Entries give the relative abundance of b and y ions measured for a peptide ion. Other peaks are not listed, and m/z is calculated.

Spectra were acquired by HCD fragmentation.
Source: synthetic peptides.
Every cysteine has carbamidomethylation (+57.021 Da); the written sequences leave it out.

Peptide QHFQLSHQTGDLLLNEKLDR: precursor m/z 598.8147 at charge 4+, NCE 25
[
(175.119 m/z, 7) (y1)
(266.125 m/z, 14) (b2)
(266.166 m/z, 6) (y4++)
(387.709 m/z, 7) (y6++)
(403.230 m/z, 6) (y3)
(444.251 m/z, 11) (y7++)
(500.793 m/z, 8) (y8++)
(531.325 m/z, 7) (y4)
(551.297 m/z, 11) (y14+++)
(557.335 m/z, 8) (y9++)
(578.297 m/z, 9) (b15+++)
(580.308 m/z, 50) (y15+++)
(582.781 m/z, 8) (b10++)
(618.002 m/z, 15) (y16+++)
(643.359 m/z, 9) (y11++)
(660.367 m/z, 6) (y5)
(660.688 m/z, 21) (y17+++)
(693.883 m/z, 42) (y12++)
(696.836 m/z, 8) (b12++)
(709.711 m/z, 100) (y18+++)
(741.368 m/z, 6) (b6)
(753.378 m/z, 15) (b13++)
(755.398 m/z, 10) (y19+++)
(774.410 m/z, 17) (y6)
(887.495 m/z, 12) (y7)
]

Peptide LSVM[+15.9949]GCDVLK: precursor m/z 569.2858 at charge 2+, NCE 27
[
(147.113 m/z, 29) (y1)
(201.123 m/z, 36) (b2)
(260.197 m/z, 26) (y2)
(300.192 m/z, 9) (b3)
(359.265 m/z, 12) (y3)
(419.694 m/z, 34) (y7++)
(447.227 m/z, 17) (b4)
(469.228 m/z, 100) (y8++)
(474.292 m/z, 6) (y4)
(504.249 m/z, 2) (b5)
(512.744 m/z, 33) (y9++)
(634.323 m/z, 8) (y5)
(664.279 m/z, 1) (b6)
(691.344 m/z, 94) (y6)
(779.306 m/z, 6) (b7)
(838.380 m/z, 97) (y7)
(878.375 m/z, 7) (b8)
(937.448 m/z, 38) (y8)
(991.459 m/z, 4) (b9)
(1024.480 m/z, 38) (y9)
]

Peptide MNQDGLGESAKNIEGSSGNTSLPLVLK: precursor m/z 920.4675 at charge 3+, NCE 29
[
(147.113 m/z, 14) (y1)
(246.091 m/z, 31) (b2)
(260.197 m/z, 34) (y2)
(359.265 m/z, 15) (y3)
(374.149 m/z, 11) (b3)
(472.349 m/z, 4) (y4)
(489.176 m/z, 15) (b4)
(546.198 m/z, 4) (b5)
(566.259 m/z, 2) (b11++)
(569.402 m/z, 100) (y5)
(623.280 m/z, 9) (b12++)
(659.282 m/z, 12) (b6)
(682.486 m/z, 14) (y6)
(744.343 m/z, 5) (b14++)
(769.518 m/z, 26) (y7)
(816.370 m/z, 3) (b16++)
(845.346 m/z, 4) (b8)
(878.994 m/z, 6) (y17++)
(958.028 m/z, 11) (y19++)
(984.609 m/z, 14) (y9)
(1022.550 m/z, 6) (y20++)
(1041.630 m/z, 28) (y10)
(1051.060 m/z, 27) (y21++)
(1107.602 m/z, 4) (y22++)
(1128.662 m/z, 22) (y11)
(1131.510 m/z, 3) (b11)
(1136.113 m/z, 17) (y23++)
(1193.627 m/z, 12) (y24++)
(1215.694 m/z, 13) (y12)
(1245.553 m/z, 7) (b12)
(1257.656 m/z, 5) (y25++)
(1272.716 m/z, 36) (y13)
(1358.637 m/z, 7) (b13)
(1401.758 m/z, 23) (y14)
(1487.679 m/z, 7) (b14)
(1514.842 m/z, 5) (y15)
(1628.885 m/z, 6) (y16)
]

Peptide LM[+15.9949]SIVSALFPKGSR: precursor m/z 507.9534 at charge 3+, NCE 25
[
(175.119 m/z, 1) (y1)
(261.127 m/z, 16) (b2)
(272.664 m/z, 4) (y5++)
(319.172 m/z, 1) (y3)
(346.198 m/z, 2) (y6++)
(348.159 m/z, 5) (b3)
(402.740 m/z, 1) (y7++)
(438.259 m/z, 2) (y8++)
(461.243 m/z, 2) (b4)
(481.775 m/z, 11) (y9++)
(531.309 m/z, 26) (y10++)
(544.320 m/z, 12) (y5)
(587.851 m/z, 10) (y11++)
(631.367 m/z, 100) (y12++)
(691.389 m/z, 8) (y6)
(704.884 m/z, 17) (y13++)
(718.380 m/z, 1) (b7)
(804.473 m/z, 4) (y7)
(831.464 m/z, 1) (b8)
(875.510 m/z, 2) (y8)
(962.542 m/z, 6) (y9)
(1061.610 m/z, 3) (y10)
]

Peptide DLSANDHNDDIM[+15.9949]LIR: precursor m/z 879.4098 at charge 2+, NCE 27
[
(175.119 m/z, 35) (y1)
(229.118 m/z, 13) (b2)
(288.203 m/z, 8) (y2)
(316.150 m/z, 13) (b3)
(387.187 m/z, 3) (b4)
(401.287 m/z, 11) (y3)
(501.230 m/z, 3) (b5)
(548.323 m/z, 11) (y4)
(571.785 m/z, 23) (y9++)
(616.257 m/z, 12) (b6)
(629.298 m/z, 10) (y10++)
(661.407 m/z, 36) (y5)
(686.320 m/z, 35) (y11++)
(721.838 m/z, 33) (y12++)
(753.316 m/z, 23) (b7)
(765.354 m/z, 100) (y13++)
(776.433 m/z, 16) (y6)
(821.896 m/z, 73) (y14++)
(867.359 m/z, 14) (b8)
(891.460 m/z, 18) (y7)
(982.386 m/z, 18) (b9)
(1005.503 m/z, 33) (y8)
(1097.413 m/z, 29) (b10)
(1142.562 m/z, 26) (y9)
(1210.497 m/z, 8) (b11)
(1257.589 m/z, 18) (y10)
(1371.632 m/z, 11) (y11)
(1583.701 m/z, 8) (b14)
]

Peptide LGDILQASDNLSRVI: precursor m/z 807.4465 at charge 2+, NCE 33
[
(132.102 m/z, 1) (y1)
(171.113 m/z, 4) (b2)
(231.170 m/z, 1) (y2)
(286.140 m/z, 100) (b3)
(387.271 m/z, 6) (y3)
(399.224 m/z, 42) (b4)
(452.248 m/z, 1) (y8++)
(474.303 m/z, 13) (y4)
(512.308 m/z, 10) (b5)
(551.796 m/z, 1) (y10++)
(587.388 m/z, 5) (y5)
(608.338 m/z, 1) (y11++)
(640.366 m/z, 3) (b6)
(692.365 m/z, 2) (b13++)
(701.430 m/z, 22) (y6)
(711.404 m/z, 3) (b7)
(741.899 m/z, 1) (b14++)
(750.904 m/z, 1) (y14++)
(798.436 m/z, 1) (b8)
(816.457 m/z, 11) (y7)
(903.489 m/z, 41) (y8)
(913.463 m/z, 1) (b9)
(974.527 m/z, 62) (y9)
(1027.505 m/z, 1) (b10)
(1102.585 m/z, 52) (y10)
(1140.589 m/z, 1) (b11)
(1215.669 m/z, 34) (y11)
(1328.753 m/z, 2) (y12)
(1383.723 m/z, 1) (b13)
(1443.780 m/z, 1) (y13)
(1500.802 m/z, 2) (y14)
]

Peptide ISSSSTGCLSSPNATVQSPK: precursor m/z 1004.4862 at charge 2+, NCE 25
[
(201.123 m/z, 3) (b2)
(244.166 m/z, 22) (y2)
(331.198 m/z, 26) (y3)
(375.187 m/z, 3) (b4)
(459.256 m/z, 22) (y4)
(462.219 m/z, 3) (b5)
(558.325 m/z, 15) (y5)
(563.267 m/z, 4) (b6)
(620.289 m/z, 3) (b7)
(659.372 m/z, 14) (y6)
(730.409 m/z, 8) (y7)
(773.880 m/z, 6) (y15++)
(780.319 m/z, 13) (b8)
(817.396 m/z, 8) (y16++)
(844.452 m/z, 3) (y8)
(860.912 m/z, 7) (y17++)
(893.403 m/z, 18) (b9)
(904.428 m/z, 21) (y18++)
(941.505 m/z, 100) (y9)
(947.944 m/z, 8) (y19++)
(980.435 m/z, 11) (b10)
(1028.537 m/z, 71) (y10)
(1067.467 m/z, 9) (b11)
(1115.569 m/z, 88) (y11)
(1228.653 m/z, 39) (y12)
(1349.600 m/z, 5) (b14)
(1388.684 m/z, 19) (y13)
(1445.705 m/z, 40) (y14)
(1450.648 m/z, 2) (b15)
(1546.753 m/z, 18) (y15)
(1549.716 m/z, 4) (b16)
(1633.785 m/z, 6) (y16)
(1677.775 m/z, 3) (b17)
(1764.807 m/z, 3) (b18)
]

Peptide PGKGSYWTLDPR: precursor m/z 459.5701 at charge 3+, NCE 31
[
(155.081 m/z, 1) (b2)
(175.119 m/z, 11) (y1)
(272.172 m/z, 100) (y2)
(283.176 m/z, 6) (b3)
(295.650 m/z, 1) (b6++)
(340.198 m/z, 2) (b4)
(387.199 m/z, 8) (y3)
(388.690 m/z, 4) (b7++)
(394.208 m/z, 1) (y6++)
(427.230 m/z, 2) (b5)
(439.214 m/z, 3) (b8++)
(500.283 m/z, 12) (y4)
(553.269 m/z, 1) (b10++)
(590.293 m/z, 6) (b6)
(601.330 m/z, 26) (y5)
(776.373 m/z, 4) (b7)
(787.410 m/z, 3) (y6)
(877.420 m/z, 2) (b8)
]